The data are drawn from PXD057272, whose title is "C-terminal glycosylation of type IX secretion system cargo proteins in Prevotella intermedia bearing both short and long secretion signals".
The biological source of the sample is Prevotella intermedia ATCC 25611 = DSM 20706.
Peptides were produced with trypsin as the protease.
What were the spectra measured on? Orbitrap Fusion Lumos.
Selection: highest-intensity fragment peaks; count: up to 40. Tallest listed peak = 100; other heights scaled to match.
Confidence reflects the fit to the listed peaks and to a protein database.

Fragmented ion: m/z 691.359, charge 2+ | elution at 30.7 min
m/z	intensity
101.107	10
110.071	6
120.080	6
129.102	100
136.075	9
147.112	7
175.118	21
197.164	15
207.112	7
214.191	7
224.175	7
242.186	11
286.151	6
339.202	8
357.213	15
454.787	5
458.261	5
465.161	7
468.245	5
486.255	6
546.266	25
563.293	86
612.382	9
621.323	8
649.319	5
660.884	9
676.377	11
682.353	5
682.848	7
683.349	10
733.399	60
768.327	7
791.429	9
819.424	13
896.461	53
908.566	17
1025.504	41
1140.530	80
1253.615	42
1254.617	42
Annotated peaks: 175.118 [y1 +R], 563.293 [y4 +PYQ], 676.377 [y5 +I], 733.399 [y6 +G], 896.461 [y7 +Y], 1025.504 [y8 +E], 1140.530 [y9 +D], 1253.615 [y10 +L], 242.186 [b2 +KL], 357.213 [b3 +D], 486.255 [b4 +E], 649.319 [b5 +Y], 819.424 [b7 +GI], 286.151 [y2-NH3], 546.266 [y4-NH3], 224.175 [b2-H2O], 339.202 [b3-H2O], 468.245 [b4-H2O], 101.107 [a1], 214.191 [a2], 458.261 [a4], 621.323 [a5], 791.429 [a7], 682.353 [parent-H2O++], 682.848 [parent-NH3++], 465.161 [internal-DEYG], 136.075 [immonium Y], 683.349 [parent-NH3++ iso1], 1254.617 [y10 iso1]
Suggested sequence: KLDEYGIPYQR
P(correct): 99%
Modified residues: none
Chemical formula: C63H96N16O19
Calculated mass: 1380.7038 Da
Explained intensity: 77%
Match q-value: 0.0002